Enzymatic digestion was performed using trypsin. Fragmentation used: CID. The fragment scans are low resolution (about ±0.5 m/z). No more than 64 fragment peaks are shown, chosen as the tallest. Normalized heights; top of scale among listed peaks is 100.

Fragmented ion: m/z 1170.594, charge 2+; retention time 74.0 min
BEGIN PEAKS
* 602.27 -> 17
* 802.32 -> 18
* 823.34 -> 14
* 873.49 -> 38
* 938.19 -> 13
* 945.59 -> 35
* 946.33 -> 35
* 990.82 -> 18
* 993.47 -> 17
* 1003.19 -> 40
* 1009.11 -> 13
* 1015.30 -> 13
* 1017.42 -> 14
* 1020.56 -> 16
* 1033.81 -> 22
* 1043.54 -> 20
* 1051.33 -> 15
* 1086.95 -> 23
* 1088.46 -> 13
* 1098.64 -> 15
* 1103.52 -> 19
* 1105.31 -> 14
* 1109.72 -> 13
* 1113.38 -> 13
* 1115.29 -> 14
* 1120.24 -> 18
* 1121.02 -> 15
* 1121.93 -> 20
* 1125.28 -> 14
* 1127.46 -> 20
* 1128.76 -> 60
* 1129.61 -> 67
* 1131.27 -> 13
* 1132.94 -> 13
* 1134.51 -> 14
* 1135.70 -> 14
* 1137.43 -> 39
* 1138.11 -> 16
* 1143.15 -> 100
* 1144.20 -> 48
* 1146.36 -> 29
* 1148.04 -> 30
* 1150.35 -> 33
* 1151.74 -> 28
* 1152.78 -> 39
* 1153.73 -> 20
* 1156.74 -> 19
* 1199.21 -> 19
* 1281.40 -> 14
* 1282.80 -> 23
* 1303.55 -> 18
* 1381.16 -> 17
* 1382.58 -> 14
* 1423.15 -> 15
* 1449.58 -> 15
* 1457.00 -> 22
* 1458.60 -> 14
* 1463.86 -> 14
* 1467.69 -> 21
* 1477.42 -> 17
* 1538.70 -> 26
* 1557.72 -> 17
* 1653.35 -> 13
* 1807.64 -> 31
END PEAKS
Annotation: {"602.27": "y5 or b6-H2O", "802.32": "y7", "873.49": "y8", "1467.69": "b13", "1538.70": "b14", "1557.72": "y14"}
Top candidate: YNAALSYTNQDLIASLNLNNK, 90%
Mods: none
Calculated monoisotopic mass: 2339.1757 Da
Matched intensity: 9%
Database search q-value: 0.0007
Neutral mass: 2339.173 Da
Order not fixed by the main ion series: Y1-Y7, T8-I13, S15-K21